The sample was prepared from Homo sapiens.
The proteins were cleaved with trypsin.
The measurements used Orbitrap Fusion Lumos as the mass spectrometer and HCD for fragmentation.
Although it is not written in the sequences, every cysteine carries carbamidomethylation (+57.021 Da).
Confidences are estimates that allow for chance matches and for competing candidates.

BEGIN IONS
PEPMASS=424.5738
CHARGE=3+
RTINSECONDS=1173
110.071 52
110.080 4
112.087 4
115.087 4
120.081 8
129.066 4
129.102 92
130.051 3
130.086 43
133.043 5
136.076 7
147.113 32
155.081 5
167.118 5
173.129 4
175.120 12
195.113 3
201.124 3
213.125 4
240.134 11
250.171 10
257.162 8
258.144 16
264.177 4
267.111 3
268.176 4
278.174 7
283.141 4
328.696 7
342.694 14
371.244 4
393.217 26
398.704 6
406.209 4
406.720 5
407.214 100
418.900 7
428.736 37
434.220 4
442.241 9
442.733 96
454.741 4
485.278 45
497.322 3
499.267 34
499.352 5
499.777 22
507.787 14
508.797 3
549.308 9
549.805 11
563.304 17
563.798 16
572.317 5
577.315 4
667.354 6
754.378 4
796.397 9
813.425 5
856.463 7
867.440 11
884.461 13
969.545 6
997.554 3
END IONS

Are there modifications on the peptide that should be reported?
Modifications to report: none.

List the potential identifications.
RRLEEEALQK
P(correct): 0.99
Competing matches: none

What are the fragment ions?
112.087 imm R-NH3, 129.102 y1-H2O, 130.086 y1-NH3, 147.113 y1, 257.162 y2-H2O, 258.144 y2-NH3, 278.174 b4^2, 342.694 b5^2, 398.704 b6-NH3^2, 407.214 b6^2, 418.900 prec-NH3^3, 434.220 b7-NH3^2, 442.733 b7^2, 549.308 y9-H2O^2, 549.805 y9-H2O^2 iso1, 563.304 b9^2, 667.354 b5-NH3, 796.397 b6-NH3, 813.425 b6, 856.463 a7, 867.440 b7-NH3, 884.461 b7, 969.545 a8, 997.554 b8

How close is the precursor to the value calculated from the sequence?
Error +0.2 ppm vs. calculated m/z 424.5737.

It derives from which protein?
Rho GTPase-activating protein 29 (ARHGAP29, Q52LW3), residues 372 to 381.

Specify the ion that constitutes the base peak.
Peak at m/z 407.214, assigned b6^2: the first 6 residues (RRLEEE), charge 2+.